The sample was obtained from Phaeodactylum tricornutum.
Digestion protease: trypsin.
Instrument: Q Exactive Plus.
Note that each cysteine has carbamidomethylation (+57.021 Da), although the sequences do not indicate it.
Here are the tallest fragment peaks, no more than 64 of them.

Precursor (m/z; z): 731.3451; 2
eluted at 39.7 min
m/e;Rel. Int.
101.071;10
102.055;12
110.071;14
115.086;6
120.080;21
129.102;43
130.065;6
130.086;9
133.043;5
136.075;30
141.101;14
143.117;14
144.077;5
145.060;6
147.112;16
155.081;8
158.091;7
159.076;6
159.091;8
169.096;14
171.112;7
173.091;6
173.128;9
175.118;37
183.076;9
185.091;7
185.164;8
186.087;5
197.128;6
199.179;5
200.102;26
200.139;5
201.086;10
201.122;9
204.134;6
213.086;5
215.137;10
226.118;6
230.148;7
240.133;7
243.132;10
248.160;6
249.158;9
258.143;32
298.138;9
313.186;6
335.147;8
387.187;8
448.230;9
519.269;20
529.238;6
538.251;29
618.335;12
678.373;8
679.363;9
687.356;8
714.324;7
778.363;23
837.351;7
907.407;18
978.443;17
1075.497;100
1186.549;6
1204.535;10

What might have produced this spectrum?
SGIEPAECVALCR
Chance of being right: 99%

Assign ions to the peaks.
y(1): 175.118
y(2): 335.147
y(3): 448.230
y(4): 519.269
y(5): 618.335
y(6): 778.363
y(7): 907.407
y(8): 978.443
y(9): 1075.497
y(9)(2+): 538.251
y(10): 1204.535
b(2): 145.060
b(3): 258.143
b(4): 387.187
y(1)-17: 158.091
b(3)-18: 240.133
a(3): 230.148
int. PA-28: 141.101
int. GI-28: 143.117
int. PA: 169.096
int. GI: 171.112
int. AE-28: 173.091
int. AE-18: 183.076
int. AE: 201.086
int. IE-28: 215.137
int. IE: 243.132
int. EPA: 298.138
imm(E): 102.055
imm(C(cam)): 133.043

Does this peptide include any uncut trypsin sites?
The peptide contains none.

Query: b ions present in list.
b2, b3 and b4.

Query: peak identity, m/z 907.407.
m/z 907.407 = y(7); the last 7 residues (ECVALCR), charge 1+.

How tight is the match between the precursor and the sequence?
Computed m/z 731.3449, giving +0.3 ppm error.